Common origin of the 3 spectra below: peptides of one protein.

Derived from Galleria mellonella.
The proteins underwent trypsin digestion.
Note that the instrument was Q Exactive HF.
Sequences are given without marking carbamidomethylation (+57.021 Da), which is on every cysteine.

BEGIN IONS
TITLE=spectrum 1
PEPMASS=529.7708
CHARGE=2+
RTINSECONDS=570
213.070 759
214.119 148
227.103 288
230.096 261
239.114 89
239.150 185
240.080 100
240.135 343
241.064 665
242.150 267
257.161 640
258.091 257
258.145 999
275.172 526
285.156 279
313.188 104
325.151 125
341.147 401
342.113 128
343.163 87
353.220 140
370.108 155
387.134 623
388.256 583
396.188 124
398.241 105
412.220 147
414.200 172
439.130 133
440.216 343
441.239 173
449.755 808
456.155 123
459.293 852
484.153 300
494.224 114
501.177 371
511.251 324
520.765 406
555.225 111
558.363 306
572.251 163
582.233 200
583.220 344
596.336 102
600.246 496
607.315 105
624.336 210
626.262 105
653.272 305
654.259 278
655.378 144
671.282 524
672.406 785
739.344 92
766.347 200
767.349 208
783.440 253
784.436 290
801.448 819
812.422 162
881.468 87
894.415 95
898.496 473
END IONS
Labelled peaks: 275.172 = y2 +QK; 388.256 = y3 +L; 459.293 = y4 +A; 558.363 = y5 +V; 672.406 = y6 +N; 801.448 = y7 +E; 898.496 = y8 +P; 449.755 = y8^2; 258.091 = b2 +CP; 387.134 = b3 +E; 501.177 = b4 +N; 600.246 = b5 +V; 671.282 = b6 +A; 257.161 = y2-18; 258.145 = y2-17; 655.378 = y6-17; 783.440 = y7-18; 881.468 = y8-17; 441.239 = y8-17^2; 240.080 = b2-18; 484.153 = b4-17; 582.233 = b5-18; 583.220 = b5-17; 653.272 = b6-18; 654.259 = b6-17; 894.415 = b8-18; 230.096 = a2; 572.251 = a5; 520.765 = parent-18^2; 214.119 = int(NV); 227.103 = int(PE); 242.150 = int(LQ); 285.156 = int(NVA); 313.188 = int(ALQ); 325.151 = int(ENV-18); 341.147 = int(PEN); 343.163 = int(ENV); 398.241 = int(NVAL); 414.200 = int(ENVA); 440.216 = int(PENV); 511.251 = int(PENVA); 624.336 = int(PENVAL)
Interpretation: CPENVALQK 0.99

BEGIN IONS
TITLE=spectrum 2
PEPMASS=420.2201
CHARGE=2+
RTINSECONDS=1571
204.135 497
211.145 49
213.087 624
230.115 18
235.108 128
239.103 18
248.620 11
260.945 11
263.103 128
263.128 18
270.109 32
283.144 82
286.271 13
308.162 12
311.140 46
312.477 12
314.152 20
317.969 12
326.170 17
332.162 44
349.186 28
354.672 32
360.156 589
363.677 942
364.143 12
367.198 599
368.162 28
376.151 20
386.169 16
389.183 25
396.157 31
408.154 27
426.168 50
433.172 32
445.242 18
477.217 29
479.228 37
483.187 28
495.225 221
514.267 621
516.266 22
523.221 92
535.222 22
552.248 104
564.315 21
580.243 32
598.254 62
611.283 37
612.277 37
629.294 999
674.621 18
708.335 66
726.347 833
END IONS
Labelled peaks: 204.135 = y2 +GK; 367.198 = y3 +Y; 514.267 = y4 +F; 629.294 = y5 +D; 726.347 = y6 +P; 363.677 = y6^2; 211.145 = b2 +LP; 326.170 = b3 +D; 349.186 = y3-18; 611.283 = y5-18; 708.335 = y6-18; 354.672 = y6-18^2; 308.162 = b3-18; 213.087 = int(PD); 235.108 = int(DF-28); 263.103 = int(DF); 283.144 = int(FY-28); 311.140 = int(FY); 360.156 = int(PDF); 368.162 = int(FYG); 426.168 = int(DFY); 483.187 = int(DFYG); 523.221 = int(PDFY); 580.243 = int(PDFYG)
Interpretation: LPDFYGK 0.99

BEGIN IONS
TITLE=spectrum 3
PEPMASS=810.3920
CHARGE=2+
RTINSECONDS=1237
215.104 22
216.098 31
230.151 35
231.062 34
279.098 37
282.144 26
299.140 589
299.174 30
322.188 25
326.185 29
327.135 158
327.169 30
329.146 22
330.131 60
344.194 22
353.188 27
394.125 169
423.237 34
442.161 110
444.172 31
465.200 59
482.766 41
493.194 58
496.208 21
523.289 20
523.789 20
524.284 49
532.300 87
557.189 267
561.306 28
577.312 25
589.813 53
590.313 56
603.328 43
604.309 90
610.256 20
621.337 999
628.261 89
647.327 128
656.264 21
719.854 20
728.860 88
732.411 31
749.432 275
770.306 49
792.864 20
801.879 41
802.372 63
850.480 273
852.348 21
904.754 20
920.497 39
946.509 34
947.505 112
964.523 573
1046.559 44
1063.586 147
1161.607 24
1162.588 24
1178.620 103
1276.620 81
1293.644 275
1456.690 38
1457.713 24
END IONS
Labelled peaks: 322.188 = y2 +FR; 423.237 = y3 +T; 524.284 = y4 +T; 621.337 = y5 +P; 749.432 = y6 +K; 850.480 = y7 +T; 964.523 = y8 +N; 482.766 = y8^2; 1063.586 = y9 +V; 532.300 = y9^2; 1178.620 = y10 +D; 589.813 = y10^2; 1293.644 = y11 +D; 647.327 = y11^2; 728.860 = y12^2 +Y; 327.135 = b2 +YY; 442.161 = b3 +D; 557.189 = b4 +D; 656.264 = b5 +V; 770.306 = b6 +N; 603.328 = y5-18; 604.309 = y5-17; 732.411 = y6-17; 946.509 = y8-18; 947.505 = y8-17; 1046.559 = y9-17; 523.289 = y9-18^2; 523.789 = y9-17^2; 1276.620 = y11-17; 719.854 = y12-18^2; 299.140 = a2; 628.261 = a5; 801.879 = parent-17^2; 215.104 = int(DV); 216.098 = int(NT); 230.151 = int(TK); 231.062 = int(DD); 279.098 = int(YD); 326.185 = int(NTK-18); 329.146 = int(DVN); 330.131 = int(DDV); 344.194 = int(NTK); 394.125 = int(YDD); 444.172 = int(DDVN); 493.194 = int(YDDV); 590.313 = y10^2 iso1
Interpretation: YYDDVNTKPTTFR 0.99

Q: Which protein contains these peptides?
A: Insecticyanin-A-like (LOC113514606, A0ABM3MYY2).

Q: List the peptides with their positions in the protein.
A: CPENVALQK (24-32), LPDFYGK (36-42), YYDDVNTKPTTFR (195-207).

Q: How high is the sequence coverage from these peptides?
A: 29/212 residues (14%).